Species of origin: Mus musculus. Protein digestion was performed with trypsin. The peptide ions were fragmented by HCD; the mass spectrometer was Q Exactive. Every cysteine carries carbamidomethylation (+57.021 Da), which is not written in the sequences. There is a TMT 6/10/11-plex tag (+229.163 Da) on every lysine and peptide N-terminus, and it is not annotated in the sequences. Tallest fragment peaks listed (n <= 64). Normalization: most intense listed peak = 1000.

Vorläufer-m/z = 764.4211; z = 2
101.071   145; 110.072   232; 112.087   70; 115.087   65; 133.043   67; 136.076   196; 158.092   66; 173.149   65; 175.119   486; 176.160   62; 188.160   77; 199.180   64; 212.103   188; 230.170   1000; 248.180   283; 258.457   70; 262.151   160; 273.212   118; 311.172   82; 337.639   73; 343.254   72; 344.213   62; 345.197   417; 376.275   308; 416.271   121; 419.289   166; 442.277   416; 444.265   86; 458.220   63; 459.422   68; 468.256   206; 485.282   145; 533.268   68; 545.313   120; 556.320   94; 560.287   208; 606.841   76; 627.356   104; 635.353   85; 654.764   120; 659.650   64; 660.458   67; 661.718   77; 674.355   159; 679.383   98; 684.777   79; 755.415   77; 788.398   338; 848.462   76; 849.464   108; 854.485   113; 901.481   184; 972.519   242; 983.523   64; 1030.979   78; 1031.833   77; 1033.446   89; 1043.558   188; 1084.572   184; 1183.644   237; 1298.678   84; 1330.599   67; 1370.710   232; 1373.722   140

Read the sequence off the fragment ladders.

The 2+ precursor ion, m/z 764.4211, has neutral mass 1526.828 Da.

The y ladder begins at 19.018 (water plus a proton) and is read from the C-terminus:
y1 175.119: +156.101 = R
y? 485.282: +310.163 = a gap that this step does not resolve
y? 556.320: +71.038 = A
y? 627.356: +71.036 = A
y? 854.485: +227.129 = possibly A + R, or L/I + N, or Q + V (order not shown)
y? 983.523: +129.038 = E
y? 1084.572: +101.049 = T
y? 1183.644: +99.072 = V
How far from the last y ion to MH+? 344.19 = D with the terminal +229.16

The b ladder begins at 1.007 (a proton) and is read from the N-terminus:
b1 345.197: +344.190 = D with the terminal +229.16
b2 444.265: +99.068 = V
b3 545.313: +101.048 = T
b4 674.355: +129.042 = E
b5 788.398: +114.043 = N
b6 901.481: +113.083 = L/I
b7 972.519: +71.038 = A
b8 1043.558: +71.039 = A

These steps get as far as DVTENLAA[310.163]R, leaving the gaps open. L stands for leucine or isoleucine, which have the same mass.

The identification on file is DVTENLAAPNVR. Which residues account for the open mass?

310.163: PNV, 310.164 by calculation
Whole peptide: calculated 1526.826 Da, measured 1526.828.

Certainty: 99%
Peak assignments: y1 +R (175.12); y4 +PNV (485.28); y5 +A (556.32); y6 +A (627.36); y8 +NL (854.49); y9 +E (983.52); y10 +T (1084.57); y11 +V (1183.64); b1 +D (345.20); b2 +V (444.27); b3 +T (545.31); b4 +E (674.36); b5 +N (788.40); b6 +L (901.48); b7 +A (972.52); b8 +A (1043.56); y1-NH3 (158.09); y4-NH3 (468.26); a2 (416.27); precursor-H2O++ (755.42); internal PNV (311.17); Imm-R-NH3 (112.09); intact tag (230.17)